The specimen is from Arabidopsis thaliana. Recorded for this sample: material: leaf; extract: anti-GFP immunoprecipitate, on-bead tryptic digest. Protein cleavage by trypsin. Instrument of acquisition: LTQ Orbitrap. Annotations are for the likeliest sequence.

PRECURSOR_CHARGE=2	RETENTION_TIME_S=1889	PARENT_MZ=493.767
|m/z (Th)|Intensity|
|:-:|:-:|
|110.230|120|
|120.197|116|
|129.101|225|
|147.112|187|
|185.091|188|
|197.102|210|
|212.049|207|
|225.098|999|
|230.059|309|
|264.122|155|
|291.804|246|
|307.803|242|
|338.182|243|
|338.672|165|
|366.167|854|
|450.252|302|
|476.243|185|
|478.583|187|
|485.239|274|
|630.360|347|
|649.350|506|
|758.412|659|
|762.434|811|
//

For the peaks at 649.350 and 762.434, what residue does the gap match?
The spacing of 113.084 matches leucine or isoleucine (L/I), whose residue mass is 113.084.

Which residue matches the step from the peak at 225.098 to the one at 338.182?
Delta = 113.084; match: leucine or isoleucine (L/I) (residue mass 113.084).

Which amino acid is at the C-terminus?
K (lysine).

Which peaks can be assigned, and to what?
147.112 y1+ +K, 649.350 y6+, 762.434 y7+ +L, 450.252 y8++ +H, 225.098 b2+ +SH, 338.182 b3+ +L, 129.101 y1-H2O+, 197.102 a2+

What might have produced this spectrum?
SHLSNLSTK (99%)